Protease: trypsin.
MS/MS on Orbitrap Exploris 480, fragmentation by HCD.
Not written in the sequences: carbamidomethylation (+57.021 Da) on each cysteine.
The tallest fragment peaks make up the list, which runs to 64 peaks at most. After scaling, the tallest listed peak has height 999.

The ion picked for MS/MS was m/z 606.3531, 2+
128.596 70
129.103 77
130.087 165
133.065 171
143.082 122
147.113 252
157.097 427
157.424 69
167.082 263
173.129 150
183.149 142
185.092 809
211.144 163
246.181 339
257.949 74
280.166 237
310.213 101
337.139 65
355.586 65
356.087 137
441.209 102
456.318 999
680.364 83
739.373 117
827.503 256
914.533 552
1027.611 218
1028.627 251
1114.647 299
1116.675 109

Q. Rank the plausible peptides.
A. PSISGNTVPIVK, 99%

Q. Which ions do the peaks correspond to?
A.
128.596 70 unassigned
129.103 77 y1-H2O
130.087 165 y1-NH3
133.065 171 unassigned
143.082 122 unassigned
147.113 252 y1
157.097 427 a2
157.424 69 unassigned
167.082 263 b2-H2O
173.129 150 unassigned
183.149 142 int(PI-CO)
185.092 809 b2
211.144 163 int(PI)
246.181 339 y2
257.949 74 unassigned
280.166 237 b3-H2O
310.213 101 int(VPI)
337.139 65 unassigned
355.586 65 unassigned
356.087 137 unassigned
441.209 102 unassigned
456.318 999 y4
680.364 83 unassigned
739.373 117 unassigned
827.503 256 y8
914.533 552 y9
1027.611 218 y10
1028.627 251 unassigned
1114.647 299 y11
1116.675 109 unassigned

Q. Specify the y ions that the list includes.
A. y1, y2, y4, y8, y9, y10 and y11.

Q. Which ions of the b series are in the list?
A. b2.